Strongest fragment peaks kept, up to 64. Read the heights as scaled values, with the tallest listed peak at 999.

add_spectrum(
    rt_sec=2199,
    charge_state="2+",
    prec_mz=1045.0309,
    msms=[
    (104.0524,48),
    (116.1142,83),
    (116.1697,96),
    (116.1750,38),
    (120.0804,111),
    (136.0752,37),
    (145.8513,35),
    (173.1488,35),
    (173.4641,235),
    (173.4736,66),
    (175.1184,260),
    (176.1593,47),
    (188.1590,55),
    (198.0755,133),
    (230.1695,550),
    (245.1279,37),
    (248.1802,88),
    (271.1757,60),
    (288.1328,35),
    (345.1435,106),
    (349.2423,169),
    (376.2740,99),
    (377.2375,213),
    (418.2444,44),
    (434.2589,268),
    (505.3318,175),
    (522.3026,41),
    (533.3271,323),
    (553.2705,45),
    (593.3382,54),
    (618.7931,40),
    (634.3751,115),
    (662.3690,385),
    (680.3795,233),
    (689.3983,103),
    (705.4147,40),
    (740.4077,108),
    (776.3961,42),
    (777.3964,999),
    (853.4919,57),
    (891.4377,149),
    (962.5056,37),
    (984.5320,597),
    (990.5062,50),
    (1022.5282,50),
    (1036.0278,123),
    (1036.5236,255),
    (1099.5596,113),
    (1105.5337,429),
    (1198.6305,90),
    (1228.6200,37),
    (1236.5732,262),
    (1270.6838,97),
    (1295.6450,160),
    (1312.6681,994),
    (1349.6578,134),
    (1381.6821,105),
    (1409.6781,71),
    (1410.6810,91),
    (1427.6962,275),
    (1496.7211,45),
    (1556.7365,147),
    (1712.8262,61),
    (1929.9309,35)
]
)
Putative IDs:
1) [TMT6plex]-FGVEN[Deamidated]NVDMIFASFIR | 99%
Mods: a TMT 6/10/11-plex tag on the N-terminus and deamidation on N5
Formula: C93[13C]4H146N21[15N]O27S
Monoisotopic mass: 2088.0553 Da
Explained intensity: 80%
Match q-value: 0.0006
Protein match: Pyruvate kinase (CTHT_0017880, G0S2N6)
Protein positions: 214-229
Taxon: Chaetomium thermophilum
Neutral mass: 2088.047 Da
Stretches of unproven order: S13-I15
Peak assignments: imm. M (104.05), imm. F (120.08), y1 (175.12), cleaved tag (230.17), y2-17 (271.18), a1 (349.24), b1 (377.24), y3-17 (418.24), b2 (434.26), a3 (505.33), y4 (522.30), b3 (533.33), y5 (593.34), a4 (634.38), b4 (662.37), y6 (740.41), b5 (777.40), y7 (853.49), b6 (891.44), a7 (962.51), y8 (984.53), b7 (990.51), prec-18^2 (1036.03), prec-17^2 (1036.52), y9 (1099.56), b8 (1105.53), y10 (1198.63), b9 (1236.57), y11-17 (1295.65), y11 (1312.67), b10 (1349.66), y12-18 (1409.68), y12-18 isotope (1410.68), y12 (1427.70), b11 (1496.72), y13 (1556.74), y15 (1712.83)

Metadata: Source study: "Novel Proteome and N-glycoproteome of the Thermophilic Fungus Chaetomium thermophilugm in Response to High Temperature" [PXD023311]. Species sampled: Thermochaetoides thermophila. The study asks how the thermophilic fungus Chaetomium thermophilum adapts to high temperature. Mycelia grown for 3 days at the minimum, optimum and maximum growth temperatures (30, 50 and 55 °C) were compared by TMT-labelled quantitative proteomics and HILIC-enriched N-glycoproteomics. Mycelium ground in liquid nitrogen, phenol extraction, trypsin digestion, TMT-10plex labelling, high-pH reversed-phase fractionation; HILIC glycopeptide enrichment with PNGase F deglycosylation; nanoLC-MS/MS data-dependent acquisition on Orbitrap. The sample: strain: CGMCC 3.17990; material: mycelium; medium: CCM medium; time: 3 days growth; temperature: 30, 50 and 55 °C mixed in one TMT set; fraction: 11. For digestion, trypsin was used. Acquisition: HCD on Q Exactive Plus.